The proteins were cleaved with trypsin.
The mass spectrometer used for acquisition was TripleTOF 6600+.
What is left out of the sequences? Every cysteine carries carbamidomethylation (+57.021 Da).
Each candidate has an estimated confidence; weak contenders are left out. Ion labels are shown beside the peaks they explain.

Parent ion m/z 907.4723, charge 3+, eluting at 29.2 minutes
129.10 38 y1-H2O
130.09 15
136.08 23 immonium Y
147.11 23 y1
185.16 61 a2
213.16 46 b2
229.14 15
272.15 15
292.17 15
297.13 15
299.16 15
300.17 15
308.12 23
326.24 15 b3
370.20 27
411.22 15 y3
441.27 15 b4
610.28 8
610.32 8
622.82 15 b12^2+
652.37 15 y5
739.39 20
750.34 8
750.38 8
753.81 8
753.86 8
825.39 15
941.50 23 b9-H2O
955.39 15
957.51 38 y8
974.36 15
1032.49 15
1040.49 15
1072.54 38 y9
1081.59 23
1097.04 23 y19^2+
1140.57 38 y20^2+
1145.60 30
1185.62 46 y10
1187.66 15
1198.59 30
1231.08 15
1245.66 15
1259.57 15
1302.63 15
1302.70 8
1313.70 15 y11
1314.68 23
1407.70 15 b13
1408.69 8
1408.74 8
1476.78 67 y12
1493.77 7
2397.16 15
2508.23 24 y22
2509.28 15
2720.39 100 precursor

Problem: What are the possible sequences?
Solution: VLLDSKDSTAVDYKLDSFAQLYTK - 99%

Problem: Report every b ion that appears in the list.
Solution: b2, b3, b4, b12 and b13.

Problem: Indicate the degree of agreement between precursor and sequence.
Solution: m/z calculated: 907.4725. Resulting error: -0.2 ppm.

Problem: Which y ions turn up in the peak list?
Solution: y1, y3, y5, y8, y9, y10, y11, y12, y19, y20 and y22.

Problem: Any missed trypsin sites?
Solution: The sequence shows 2: after K6 and K14.